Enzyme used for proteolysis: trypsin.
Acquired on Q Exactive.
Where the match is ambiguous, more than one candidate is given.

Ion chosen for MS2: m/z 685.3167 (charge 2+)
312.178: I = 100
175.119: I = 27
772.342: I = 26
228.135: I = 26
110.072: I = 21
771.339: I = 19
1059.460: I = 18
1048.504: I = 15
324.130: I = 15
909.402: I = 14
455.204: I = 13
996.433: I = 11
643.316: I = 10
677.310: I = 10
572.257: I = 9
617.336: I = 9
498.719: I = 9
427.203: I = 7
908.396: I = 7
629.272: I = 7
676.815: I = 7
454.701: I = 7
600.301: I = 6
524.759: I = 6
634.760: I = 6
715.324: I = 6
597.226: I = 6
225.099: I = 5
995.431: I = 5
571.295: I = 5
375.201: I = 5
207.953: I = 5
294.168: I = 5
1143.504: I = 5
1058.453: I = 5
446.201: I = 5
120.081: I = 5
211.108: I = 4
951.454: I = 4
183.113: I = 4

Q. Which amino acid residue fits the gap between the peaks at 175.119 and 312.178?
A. Gap: 137.059 | Match: histidine (H) | Residue mass: 137.059

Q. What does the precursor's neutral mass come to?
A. 1368.619 Da [(m/z − 1.00728) × 2].

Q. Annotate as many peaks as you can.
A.
ion	m/z
y1	175.119
y2	312.178
y3	427.203
y7	771.339
y8	908.396
y8(2+)	454.701
y9	995.431
b2	228.135
b3	375.201
b10	1058.453
y2-H2O	294.168
b2-NH3	211.108
int. SH	225.099
H immonium	110.072
F immonium	120.081

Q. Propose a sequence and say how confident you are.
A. LNFSHGTADDHR
P(correct): 0.99